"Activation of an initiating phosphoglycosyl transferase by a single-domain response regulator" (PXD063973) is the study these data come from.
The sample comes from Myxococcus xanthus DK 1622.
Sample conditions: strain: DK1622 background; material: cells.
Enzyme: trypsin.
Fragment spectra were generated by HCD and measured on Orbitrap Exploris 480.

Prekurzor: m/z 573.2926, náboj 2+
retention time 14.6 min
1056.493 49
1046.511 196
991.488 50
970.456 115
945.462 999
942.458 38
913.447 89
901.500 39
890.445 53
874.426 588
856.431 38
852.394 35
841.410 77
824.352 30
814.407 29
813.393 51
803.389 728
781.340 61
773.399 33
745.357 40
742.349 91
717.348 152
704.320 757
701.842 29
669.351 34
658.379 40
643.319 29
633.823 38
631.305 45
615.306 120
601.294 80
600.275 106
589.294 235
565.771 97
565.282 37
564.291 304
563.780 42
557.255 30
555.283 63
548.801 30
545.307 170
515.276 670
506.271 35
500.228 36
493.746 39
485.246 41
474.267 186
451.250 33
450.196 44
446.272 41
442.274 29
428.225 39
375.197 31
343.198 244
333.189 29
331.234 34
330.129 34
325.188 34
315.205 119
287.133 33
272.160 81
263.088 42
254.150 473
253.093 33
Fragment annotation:
254.150 → b3-H2O
272.160 → b3
315.205 → a4
325.188 → b4-H2O
330.129 → VDD internal
343.198 → b4
375.197 → y3
474.267 → y4
564.291 → parent-H2O++
589.294 → y5
704.320 → y6
803.389 → y7
874.426 → y8
945.462 → y9
1046.511 → y10
Proposed peptides:
- VTAAVDDVEAR, firm, 99%
Theoretical neutral mass: 1144.5724 Da | Precursor error: -1.5 ppm | Share of listed intensity explained: 61% | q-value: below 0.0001 | Organism: Myxococcus xanthus | Neutral mass: 1144.571 Da